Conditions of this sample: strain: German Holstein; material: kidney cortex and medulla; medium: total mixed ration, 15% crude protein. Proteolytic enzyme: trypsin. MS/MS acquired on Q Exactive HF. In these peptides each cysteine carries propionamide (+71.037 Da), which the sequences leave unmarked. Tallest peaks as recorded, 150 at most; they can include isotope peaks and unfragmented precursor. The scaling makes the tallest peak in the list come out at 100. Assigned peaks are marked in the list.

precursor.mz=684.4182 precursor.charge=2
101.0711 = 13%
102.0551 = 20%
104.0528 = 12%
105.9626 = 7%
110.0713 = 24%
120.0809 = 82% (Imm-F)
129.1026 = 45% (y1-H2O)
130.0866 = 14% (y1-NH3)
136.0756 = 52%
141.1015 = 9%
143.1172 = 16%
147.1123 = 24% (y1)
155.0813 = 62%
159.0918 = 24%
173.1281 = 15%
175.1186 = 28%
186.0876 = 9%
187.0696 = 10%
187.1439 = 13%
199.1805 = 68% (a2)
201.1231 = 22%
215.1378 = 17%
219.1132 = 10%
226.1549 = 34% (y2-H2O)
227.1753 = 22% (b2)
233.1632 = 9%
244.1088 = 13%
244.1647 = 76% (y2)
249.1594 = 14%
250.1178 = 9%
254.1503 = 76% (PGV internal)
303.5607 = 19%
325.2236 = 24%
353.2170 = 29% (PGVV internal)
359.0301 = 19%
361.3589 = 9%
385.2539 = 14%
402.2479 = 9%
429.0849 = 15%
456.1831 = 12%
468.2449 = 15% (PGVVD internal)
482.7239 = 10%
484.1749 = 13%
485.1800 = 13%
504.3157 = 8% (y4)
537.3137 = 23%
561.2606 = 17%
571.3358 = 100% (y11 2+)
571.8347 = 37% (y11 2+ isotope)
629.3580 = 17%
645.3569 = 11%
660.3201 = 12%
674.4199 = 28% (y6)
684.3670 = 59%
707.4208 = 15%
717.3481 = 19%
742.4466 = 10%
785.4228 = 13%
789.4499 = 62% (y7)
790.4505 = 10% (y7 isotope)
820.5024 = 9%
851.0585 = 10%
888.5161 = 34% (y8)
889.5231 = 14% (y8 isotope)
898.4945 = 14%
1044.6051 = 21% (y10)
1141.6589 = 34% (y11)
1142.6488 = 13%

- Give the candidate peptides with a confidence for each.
  IIPGVVDGIFLPK
Conf.: 99%

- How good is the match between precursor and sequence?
  By calculation the m/z is 684.4185, which means an error of -0.4 ppm.

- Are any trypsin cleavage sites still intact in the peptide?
  None present.

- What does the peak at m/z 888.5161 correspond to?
  m/z 888.5161 corresponds to y8, i.e. the last 8 residues (VDGIFLPK), charge 1+.

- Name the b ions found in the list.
  b2.